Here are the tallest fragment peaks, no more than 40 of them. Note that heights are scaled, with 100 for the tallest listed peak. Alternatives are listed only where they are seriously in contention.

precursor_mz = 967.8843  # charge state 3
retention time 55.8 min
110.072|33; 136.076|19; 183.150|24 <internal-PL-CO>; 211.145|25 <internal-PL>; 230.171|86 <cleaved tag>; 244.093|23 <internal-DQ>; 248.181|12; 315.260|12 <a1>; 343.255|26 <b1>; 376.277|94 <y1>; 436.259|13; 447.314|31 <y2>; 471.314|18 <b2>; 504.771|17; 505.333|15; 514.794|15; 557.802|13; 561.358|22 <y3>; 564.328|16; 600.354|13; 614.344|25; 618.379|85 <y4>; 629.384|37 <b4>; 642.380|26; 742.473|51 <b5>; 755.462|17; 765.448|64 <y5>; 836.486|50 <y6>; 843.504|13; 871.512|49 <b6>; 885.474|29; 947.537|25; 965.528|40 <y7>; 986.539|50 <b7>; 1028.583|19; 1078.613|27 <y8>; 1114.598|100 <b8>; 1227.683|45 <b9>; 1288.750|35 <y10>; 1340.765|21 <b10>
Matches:
1. (+229.16)-IQGTLEDQIISANPLLEAFGNAK(+229.16) at M+1 (strong)
Mods: a TMT 6/10/11-plex tag on the N-terminus and a TMT 6/10/11-plex tag on K23
Monoisotopic mass: 2899.6061 Da
Explained intensity: 76%
Measured neutral mass: 2900.631 Da (M+1 peak)

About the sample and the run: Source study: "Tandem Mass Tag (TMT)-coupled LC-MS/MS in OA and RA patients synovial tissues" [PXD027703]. Sample from Homo sapiens. Experimental condition: run type: fraction series; material: synovial tissue; mixed groups: rheumatoid arthritis pools and osteoarthritis pools; extract: high pH reversed-phase peptide fraction. enzyme=trypsin. Setup: Q Exactive, HCD.